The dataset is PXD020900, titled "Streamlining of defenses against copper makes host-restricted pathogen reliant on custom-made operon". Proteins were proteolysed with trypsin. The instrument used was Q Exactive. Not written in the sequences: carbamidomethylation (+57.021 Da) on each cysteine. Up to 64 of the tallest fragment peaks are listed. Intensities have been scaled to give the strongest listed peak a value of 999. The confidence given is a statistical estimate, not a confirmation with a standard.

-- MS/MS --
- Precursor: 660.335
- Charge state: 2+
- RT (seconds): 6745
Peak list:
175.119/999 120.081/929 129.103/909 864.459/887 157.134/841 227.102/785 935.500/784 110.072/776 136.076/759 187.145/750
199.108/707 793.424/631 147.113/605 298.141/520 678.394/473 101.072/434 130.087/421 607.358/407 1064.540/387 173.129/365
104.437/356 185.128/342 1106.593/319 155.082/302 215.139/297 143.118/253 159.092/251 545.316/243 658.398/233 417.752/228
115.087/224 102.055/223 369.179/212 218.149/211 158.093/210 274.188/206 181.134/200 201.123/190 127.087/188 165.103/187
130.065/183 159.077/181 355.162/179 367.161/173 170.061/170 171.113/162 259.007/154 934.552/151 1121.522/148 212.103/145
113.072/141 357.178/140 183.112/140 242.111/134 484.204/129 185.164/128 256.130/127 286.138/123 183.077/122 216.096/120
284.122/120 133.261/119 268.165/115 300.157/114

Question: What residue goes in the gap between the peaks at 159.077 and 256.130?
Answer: The observed gap, 97.053, agrees with the residue mass of proline (P), 97.053.

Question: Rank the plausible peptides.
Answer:
  TGPEAADAGLYVR | 99%

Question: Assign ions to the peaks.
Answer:
102.055,E immonium
136.076,Y immonium
158.093,y1-NH3
159.077,b2
175.119,y1
256.130,b3
274.188,y2
298.141,internal-PEA
355.162,internal-GPEA
357.178,internal-DAGL
367.161,b4-H2O
369.179,internal-PEAA
484.204,internal-PEAAD
607.358,y5
678.394,y6
793.424,y7
864.459,y8
935.500,y9
1064.540,y10